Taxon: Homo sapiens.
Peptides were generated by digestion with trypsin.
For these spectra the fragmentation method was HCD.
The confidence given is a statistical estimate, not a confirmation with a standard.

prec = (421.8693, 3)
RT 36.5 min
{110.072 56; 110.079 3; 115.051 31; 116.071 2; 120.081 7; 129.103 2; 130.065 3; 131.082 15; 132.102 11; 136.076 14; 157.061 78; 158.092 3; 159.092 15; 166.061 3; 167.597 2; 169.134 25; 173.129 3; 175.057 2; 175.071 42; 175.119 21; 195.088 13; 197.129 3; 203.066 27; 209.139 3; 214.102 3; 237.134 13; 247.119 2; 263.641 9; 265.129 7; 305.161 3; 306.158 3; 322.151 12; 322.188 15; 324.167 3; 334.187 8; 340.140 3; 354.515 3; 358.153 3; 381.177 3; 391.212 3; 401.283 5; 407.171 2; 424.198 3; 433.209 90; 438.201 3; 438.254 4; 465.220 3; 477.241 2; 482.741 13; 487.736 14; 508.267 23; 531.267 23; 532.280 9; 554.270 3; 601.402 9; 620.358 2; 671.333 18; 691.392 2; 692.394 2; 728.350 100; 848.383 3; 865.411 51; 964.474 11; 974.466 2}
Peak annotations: 175.119 y(1) +R; 322.188 y(2) +F; 508.267 y(3) +W; 671.333 y(4) +Y; 728.350 y(5) +G; 865.411 y(6) +H; 433.209 y(6)++; 964.474 y(7) +V; 482.741 y(7)++; 531.267 y(8)++ +P; 354.515 y(8)+++; 203.066 b(2) +N(+0.98)S; 158.092 y(1)-NH3; 305.161 y(2)-NH3; 848.383 y(6)-NH3; 381.177 b(4)-H2O; 175.071 a(2); 169.134 int PV-CO; 195.088 int HG; 197.129 int PV; 209.139 int VH-CO; 237.134 int VH; 334.187 int PVH; 358.153 int HGY; 391.212 int PVHG; 407.171 int GYW; 554.270 int PVHGY; 110.072 imm H; 120.081 imm F; 136.076 imm Y; 159.092 imm W
Best hit: N(+0.98)SPVHGYWFR
Match probability: 99%
PTMs: deamidation on N1; Theoretical neutral mass: 1262.5833 Da; Error: +2.2 ppm; Species: Homo sapiens; Residues the ladder does not order: N1-S2